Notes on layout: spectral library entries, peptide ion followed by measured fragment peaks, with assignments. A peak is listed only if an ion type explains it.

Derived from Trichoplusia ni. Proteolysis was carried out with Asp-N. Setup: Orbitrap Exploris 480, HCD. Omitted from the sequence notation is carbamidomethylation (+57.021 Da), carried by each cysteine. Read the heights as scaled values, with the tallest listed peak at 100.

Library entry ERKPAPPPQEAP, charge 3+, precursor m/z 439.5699
[
169.097: 9 "y2-H2O"
187.108: 36 "y2"
195.113: 10 "int PP"
226.120: 18 "int PQ"
331.194: 17 "b6-H2O^2"
340.199: 54 "b6^2"
379.720: 24 "b7-H2O^2"
388.724: 100 "b7^2"
420.222: 8 "int PPPQ"
426.199: 12 "y4-H2O"
437.252: 52 "b8^2"
452.216: 15 "int PPQE"
501.280: 91 "b9^2"
523.254: 11 "y5-H2O"
549.269: 15 "int PPPQE"
554.343: 15 "a5"
556.799: 11 "b10-H2O^2"
565.802: 76 "b10^2"
582.337: 48 "b5"
679.388: 35 "b6"
]
Estimated confidence: 0.99

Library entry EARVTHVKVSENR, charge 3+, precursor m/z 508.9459
[
289.163: 32 "y2"
347.686: 21 "b6^2"
461.269: 27 "b8^2"
505.238: 51 "y4"
557.306: 26 "b5"
604.306: 100 "y5"
694.366: 52 "b6"
732.402: 67 "y6"
831.468: 27 "y7"
]
Estimated confidence: 0.99

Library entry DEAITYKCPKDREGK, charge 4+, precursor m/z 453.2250
[
129.102: 69 "y1-H2O"
133.043: 5 "C(cam) immonium"
136.076: 17 "Y immonium"
157.134: 71 "int AI-CO"
185.129: 15 "int AI"
204.134: 6 "y2"
217.082: 96 "a2"
237.123: 33 "int TY-CO"
245.077: 48 "b2"
265.119: 9 "int TY"
289.134: 5 "int KC"
292.167: 7 "int YK"
316.115: 13 "b3"
406.720: 4 "y7-NH3^2"
415.230: 10 "y7^2"
427.552: 13 "y10^3"
461.235: 37 "y11^3"
486.735: 7 "y8-NH3^2"
489.277: 8 "y4"
495.246: 35 "y8^2"
498.929: 20 "y12^3"
522.609: 7 "y13^3"
522.945: 7 "y13^3 iso1"
523.280: 8 "y13^3 iso2"
550.286: 5 "y9-H2O^2"
553.246: 17 "int TYKC"
559.293: 45 "y9^2"
604.308: 10 "y5"
632.316: 5 "y10-NH3^2"
640.826: 29 "y10^2"
683.344: 12 "int PKDREG"
691.349: 100 "y11^2"
811.439: 4 "y7-H2O"
829.453: 67 "y7"
989.487: 32 "y8"
1117.576: 8 "y9"
]
Estimated confidence: 0.99

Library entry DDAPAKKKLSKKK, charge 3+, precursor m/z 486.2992
[
129.102: 61 "y1-H2O"
130.086: 11 "y1-NH3"
141.103: 8 "int AP-CO"
147.113: 18 "y1"
159.077: 10 "int DA-CO"
169.097: 10 "int AP"
187.072: 2 "int DA"
200.140: 5 "int AK"
203.066: 36 "a2"
216.134: 5 "int SK"
231.061: 91 "b2"
240.134: 2 "int APA"
257.197: 12 "y2-H2O"
274.104: 5 "a3"
275.208: 9 "y2"
297.192: 10 "int PAK"
302.099: 9 "b3"
328.234: 2 "int AKK"
329.221: 2 "int KLS"
366.261: 4 "y6^2"
385.293: 4 "y3-H2O"
385.936: 33 "y10^3"
409.615: 15 "y11^3"
425.286: 3 "int PAKK"
447.960: 6 "y12^3"
457.315: 5 "int KKLS"
480.297: 13 "parent-H2O^3"
480.629: 16 "parent-NH3^3"
490.336: 10 "y4"
494.356: 10 "y8^2"
520.870: 3 "y9-H2O^2"
529.875: 17 "y9^2"
553.384: 5 "int PAKKK"
569.396: 22 "y10-H2O^2"
578.401: 100 "y10^2"
585.411: 6 "y5-H2O"
603.420: 17 "y5"
604.916: 9 "y11-H2O^2"
613.919: 43 "y11^2"
655.895: 6 "b12^2"
666.465: 5 "int PAKKKL"
671.436: 9 "y12^2"
713.505: 9 "y6-H2O"
731.514: 11 "y6"
841.600: 3 "y7-H2O"
859.609: 10 "y7"
987.708: 5 "y8"
1058.741: 5 "y9"
]
Estimated confidence: 0.99

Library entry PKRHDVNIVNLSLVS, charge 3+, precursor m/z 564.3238
[
187.108: 100 "y2-H2O"
205.118: 12 "y2"
424.232: 4 "b7^2"
480.772: 33 "b8^2"
530.308: 39 "b9^2"
587.326: 46 "b10^2"
643.870: 37 "b11^2"
646.852: 5 "y12-NH3^2"
678.381: 52 "b12-H2O^2"
687.386: 31 "b12^2"
734.922: 5 "b13-H2O^2"
735.425: 8 "b13-H2O^2 iso1"
743.927: 8 "b13^2"
960.535: 4 "b8"
1059.607: 6 "b9"
]
Estimated confidence: 0.99